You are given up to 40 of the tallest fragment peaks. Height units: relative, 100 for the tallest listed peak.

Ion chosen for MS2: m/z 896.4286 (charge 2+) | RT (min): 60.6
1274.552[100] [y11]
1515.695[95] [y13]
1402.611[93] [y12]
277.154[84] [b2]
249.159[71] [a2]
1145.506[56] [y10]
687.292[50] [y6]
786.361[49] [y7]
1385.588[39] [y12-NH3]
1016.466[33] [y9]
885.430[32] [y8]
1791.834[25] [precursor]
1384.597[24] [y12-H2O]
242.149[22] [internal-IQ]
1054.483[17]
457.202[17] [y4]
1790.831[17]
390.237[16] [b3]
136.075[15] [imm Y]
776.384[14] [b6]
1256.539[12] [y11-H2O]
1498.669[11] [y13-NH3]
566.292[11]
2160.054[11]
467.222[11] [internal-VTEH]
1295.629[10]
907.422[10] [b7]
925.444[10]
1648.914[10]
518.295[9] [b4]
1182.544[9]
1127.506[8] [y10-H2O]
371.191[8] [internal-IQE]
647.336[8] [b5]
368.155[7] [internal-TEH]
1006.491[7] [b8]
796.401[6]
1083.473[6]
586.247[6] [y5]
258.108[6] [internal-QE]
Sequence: YIIQEEMVVTEHVSD
Confidence: 0.99
Elemental formula: C78H122N18O28S | Precursor mass error: +1.7 ppm | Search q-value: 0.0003 | Protein: Integral membrane protein 2C (ITM2C, A2VDN0) | Position in protein: 200-214 | Organism: Bos taurus | Precursor neutral mass: 1790.843 Da

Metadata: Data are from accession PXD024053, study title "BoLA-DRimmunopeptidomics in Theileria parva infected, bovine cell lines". Biological source: Bos taurus. Peptides analyzed as is, no protease digest.